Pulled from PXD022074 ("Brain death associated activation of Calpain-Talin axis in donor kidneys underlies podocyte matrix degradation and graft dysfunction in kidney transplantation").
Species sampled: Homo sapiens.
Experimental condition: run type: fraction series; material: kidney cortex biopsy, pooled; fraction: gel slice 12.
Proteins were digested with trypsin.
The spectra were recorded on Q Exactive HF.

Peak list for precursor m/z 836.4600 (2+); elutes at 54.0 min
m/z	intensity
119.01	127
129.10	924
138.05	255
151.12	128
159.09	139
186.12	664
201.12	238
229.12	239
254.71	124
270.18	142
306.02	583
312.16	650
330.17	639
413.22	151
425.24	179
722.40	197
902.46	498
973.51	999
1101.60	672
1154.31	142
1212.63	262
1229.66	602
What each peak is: y(7) (902.46), y(8) +A (973.51), y(9) +K (1101.60), y(10) +Q (1229.66), y(12)^2 +TI (722.40), b(2) +DL (229.12), b(3) +T (330.17), b(11) (1212.63), b(3)-H2O (312.16), b(4)-H2O (425.24), a(2) (201.12), imm. W (159.09)
Match: DLTIQKADEVVWVR
Chance of being right: 99%
PTMs: none; Monoisotopic mass: 1670.8992 Da; Precursor mass error: +3.8 ppm; Matched intensity: 62%; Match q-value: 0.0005; Observed mass: 1670.905 Da